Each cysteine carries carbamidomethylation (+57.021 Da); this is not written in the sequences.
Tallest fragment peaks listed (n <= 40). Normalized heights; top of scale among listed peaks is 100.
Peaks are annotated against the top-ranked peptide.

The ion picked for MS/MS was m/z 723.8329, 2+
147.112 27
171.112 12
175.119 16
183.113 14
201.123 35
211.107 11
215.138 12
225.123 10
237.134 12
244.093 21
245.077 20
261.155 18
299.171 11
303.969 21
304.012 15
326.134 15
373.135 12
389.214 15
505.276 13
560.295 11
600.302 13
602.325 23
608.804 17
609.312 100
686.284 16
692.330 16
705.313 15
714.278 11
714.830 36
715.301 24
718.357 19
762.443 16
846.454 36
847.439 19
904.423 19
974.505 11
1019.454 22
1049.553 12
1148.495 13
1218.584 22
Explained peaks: y1 +R at 175.119, y4 +AQW at 560.295, y6 +SA at 718.357, y8 +GE at 904.423, y9 +D at 1019.454, y10 +E at 1148.495, b3 +QGL at 299.171, p-H2O^2 at 714.830
Top hit: QGLEDGESAAQWR
Estimated confidence: 99%
Precursor error: -1.6 ppm
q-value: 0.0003
Taxon: Bos taurus
Likely also present: EVDEQMLNVQNK [z=2] - y1 at 147.112, y2 at 261.155, y3 at 389.214, y5 at 602.325, y7 at 846.454, y8 at 974.505, y10 at 1218.584

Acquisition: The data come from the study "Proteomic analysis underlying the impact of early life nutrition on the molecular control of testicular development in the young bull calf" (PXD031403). The sample was taken from Bos taurus. Recorded for this sample: material: testes parenchyma. Digestion of the proteins employed trypsin. The measurements used Q Exactive as the mass spectrometer and HCD for fragmentation.